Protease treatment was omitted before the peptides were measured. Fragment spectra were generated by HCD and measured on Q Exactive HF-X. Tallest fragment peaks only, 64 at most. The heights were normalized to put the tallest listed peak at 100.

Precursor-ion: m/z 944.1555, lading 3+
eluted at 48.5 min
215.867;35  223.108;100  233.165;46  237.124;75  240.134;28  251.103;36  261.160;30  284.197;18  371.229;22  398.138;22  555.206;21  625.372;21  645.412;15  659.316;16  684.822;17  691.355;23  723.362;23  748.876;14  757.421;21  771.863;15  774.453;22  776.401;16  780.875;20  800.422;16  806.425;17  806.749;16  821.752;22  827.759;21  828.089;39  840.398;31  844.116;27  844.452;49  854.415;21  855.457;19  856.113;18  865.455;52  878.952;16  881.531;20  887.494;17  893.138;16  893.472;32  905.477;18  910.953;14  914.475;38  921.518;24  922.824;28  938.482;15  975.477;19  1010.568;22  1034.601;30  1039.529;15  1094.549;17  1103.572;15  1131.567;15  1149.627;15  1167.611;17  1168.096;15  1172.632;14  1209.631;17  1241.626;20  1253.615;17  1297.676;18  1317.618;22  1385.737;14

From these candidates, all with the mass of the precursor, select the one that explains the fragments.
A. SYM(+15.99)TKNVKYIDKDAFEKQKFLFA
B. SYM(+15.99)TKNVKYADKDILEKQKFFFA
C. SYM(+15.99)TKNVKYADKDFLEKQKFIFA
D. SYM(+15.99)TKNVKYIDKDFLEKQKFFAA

Result: C, SYM(+15.99)TKNVKYADKDFLEKQKFIFA. The matched b and y ions number 13 for A, 12 for B, 20 for C and 4 for D.

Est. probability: 99%
Fragment ions:
237.12  y2 +FA
625.37  y5 +KFI
881.53  y7 +KQ
1010.57  y8 +E
1385.74  y11 +DFL
757.42  y12++ +K
251.10  b2 +SY
398.14  b3 +M(+15.99)
840.40  b7
1131.57  b9 +KY
1317.62  b11 +AD
659.32  b11++
723.36  b12++ +K
780.88  b13++ +D
854.42  b14++ +F
910.95  b15++ +L
975.48  b16++ +E
1039.53  b17++ +K
1167.61  b19++ +QK
1297.68  b21++ +FI
806.43  y13-NH3++
776.40  b7-CH4SO
1253.62  b11-CH4SO
771.86  b13-H2O++
1094.55  b18-H2O++
223.11  a2
922.82  precursor-CH4SO+++
938.48  precursor-NH3+++
233.17  int FL-CO
261.16  int FL
371.23  int LEK